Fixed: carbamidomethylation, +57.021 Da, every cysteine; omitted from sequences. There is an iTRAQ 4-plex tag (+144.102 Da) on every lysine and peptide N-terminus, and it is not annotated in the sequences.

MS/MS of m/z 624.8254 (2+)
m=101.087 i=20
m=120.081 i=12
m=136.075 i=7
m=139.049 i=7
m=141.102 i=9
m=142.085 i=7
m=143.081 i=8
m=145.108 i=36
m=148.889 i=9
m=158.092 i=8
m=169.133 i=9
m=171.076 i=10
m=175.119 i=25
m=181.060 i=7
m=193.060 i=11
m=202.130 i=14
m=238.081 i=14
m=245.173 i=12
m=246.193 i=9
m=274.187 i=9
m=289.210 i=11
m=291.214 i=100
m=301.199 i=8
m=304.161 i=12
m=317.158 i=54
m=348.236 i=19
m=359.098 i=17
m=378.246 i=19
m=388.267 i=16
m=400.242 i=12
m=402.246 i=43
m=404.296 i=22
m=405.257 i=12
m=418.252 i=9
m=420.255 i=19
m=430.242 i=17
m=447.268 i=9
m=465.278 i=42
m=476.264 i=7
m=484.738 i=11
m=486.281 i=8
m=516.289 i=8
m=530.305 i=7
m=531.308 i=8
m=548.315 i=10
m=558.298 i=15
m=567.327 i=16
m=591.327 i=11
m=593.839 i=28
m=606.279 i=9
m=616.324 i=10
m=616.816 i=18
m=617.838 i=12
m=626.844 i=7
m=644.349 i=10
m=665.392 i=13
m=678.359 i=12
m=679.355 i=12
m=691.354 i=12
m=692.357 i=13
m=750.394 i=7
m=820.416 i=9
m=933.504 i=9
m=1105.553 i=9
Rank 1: GDLQSQAMVR
Certainty: 0.99
Modifications: only the fixed ones | Precursor error: -4.1 ppm | Matched intensity: 25% | Cleavages seen: 7 of 9 | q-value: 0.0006 | Observed mass: 1247.636 Da
Assigned peaks:
145.108	whole tag
158.092	y1-NH3+
175.119	y1+
202.130	b1+
274.187	y2+
317.158	b2+
402.246	a3+
430.242	b3+
476.264	y4+
530.305	a4+
558.298	b4+
691.354	y6+

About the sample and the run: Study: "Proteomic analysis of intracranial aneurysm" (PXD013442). The sample analysed here came from Homo sapiens. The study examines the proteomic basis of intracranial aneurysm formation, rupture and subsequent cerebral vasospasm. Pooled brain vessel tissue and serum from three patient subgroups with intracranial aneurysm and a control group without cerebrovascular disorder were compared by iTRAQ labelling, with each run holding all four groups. Recorded for this sample: material: brain vessel tissue; groups in itraq mix: control and three intracranial aneurysm subgroups (pooled). Proteins were digested with trypsin. Acquired on LTQ Orbitrap with HCD.